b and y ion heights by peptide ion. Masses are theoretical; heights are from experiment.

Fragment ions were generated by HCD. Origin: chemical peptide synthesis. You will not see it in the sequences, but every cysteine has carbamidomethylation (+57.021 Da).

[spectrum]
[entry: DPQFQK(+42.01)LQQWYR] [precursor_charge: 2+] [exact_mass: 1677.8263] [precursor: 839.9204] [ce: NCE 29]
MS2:
{175.119, 26.0%} = y1
{213.087, 14.0%} = b2
{338.182, 38.0%} = y2
{341.146, 50.0%} = b3
{488.214, 36.0%} = b4
{524.262, 45.0%} = y3
{616.273, 22.0%} = b5
{652.320, 61.0%} = y4
{671.333, 6.0%} = b10++
{780.379, 87.0%} = y5
{782.407, 37.0%} = y11++
{786.378, 38.0%} = b6
{893.463, 84.0%} = y6
{899.462, 20.0%} = b7
{1063.568, 94.0%} = y7
{1191.627, 100.0%} = y8
{1338.695, 96.0%} = y9
{1466.754, 20.0%} = y10

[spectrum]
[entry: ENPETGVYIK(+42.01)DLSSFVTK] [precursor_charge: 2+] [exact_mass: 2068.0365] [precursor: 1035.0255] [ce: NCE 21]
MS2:
{147.113, 2.0%} = y1
{244.093, 5.0%} = b2
{248.160, 11.0%} = y2
{347.229, 6.0%} = y3
{470.188, 5.0%} = b4
{494.297, 4.0%} = y4
{571.236, 6.0%} = b5
{581.329, 9.0%} = y5
{628.257, 2.0%} = b6
{668.361, 10.0%} = y6
{727.326, 22.0%} = b7
{781.445, 5.0%} = y7
{890.389, 7.0%} = b8
{896.472, 17.0%} = y8
{913.483, 100.0%} = y16++
{970.504, 2.0%} = y17++
{1003.473, 9.0%} = b9
{1066.578, 24.0%} = y9
{1173.579, 5.0%} = b10
{1179.662, 17.0%} = y10
{1342.725, 43.0%} = y11
{1441.794, 6.0%} = y12
{1498.815, 16.0%} = y13
{1599.863, 10.0%} = y14

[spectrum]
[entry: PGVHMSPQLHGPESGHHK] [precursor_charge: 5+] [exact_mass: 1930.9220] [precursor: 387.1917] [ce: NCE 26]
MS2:
{142.589, 1.1%} = y2++
{147.113, 22.7%} = y1
{155.081, 22.7%} = b2
{196.108, 39.8%} = b4++
{211.119, 10.2%} = y3++
{239.630, 6.8%} = y4++
{254.150, 8.0%} = b3
{261.628, 19.3%} = b5++
{283.146, 28.4%} = y5++
{284.172, 39.8%} = y2
{305.144, 61.4%} = b6++
{329.158, 15.9%} = y9+++
{353.671, 10.2%} = b7++
{362.183, 55.7%} = b10+++
{381.191, 26.1%} = b11+++
{391.209, 100.0%} = b4
{396.193, 25.0%} = y7++
{417.700, 40.9%} = b8++
{421.231, 10.2%} = y3
{424.704, 60.2%} = y8++
{441.890, 90.9%} = y12+++
{456.556, 13.6%} = b13+++
{470.901, 17.0%} = y13+++
{474.242, 6.8%} = b9++
{478.252, 17.0%} = y4
{493.234, 43.2%} = y9++
{522.249, 15.9%} = b5
{549.776, 14.8%} = y10++
{550.260, 13.6%} = b16+++
{560.267, 6.8%} = y15+++
{565.284, 29.5%} = y5
{571.282, 15.9%} = b11++
{609.281, 29.5%} = b6
{613.805, 17.0%} = y11++
{662.331, 28.4%} = y12++
{684.330, 12.5%} = b13++
{694.327, 19.3%} = y6
{705.847, 8.0%} = y13++
{706.334, 10.2%} = b7
{756.357, 12.5%} = b15++
{791.379, 11.4%} = y7
{834.393, 23.9%} = b8
{848.401, 21.6%} = y8
{947.477, 6.8%} = b9
{985.460, 3.4%} = y9

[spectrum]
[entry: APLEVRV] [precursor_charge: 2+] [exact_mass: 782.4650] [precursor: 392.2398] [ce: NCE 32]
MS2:
{118.086, 2.0%} = y1
{169.097, 12.0%} = b2
{274.187, 9.0%} = y2
{356.721, 49.0%} = y6++
{373.256, 32.0%} = y3
{502.298, 64.0%} = y4
{615.382, 100.0%} = y5
{712.435, 18.0%} = y6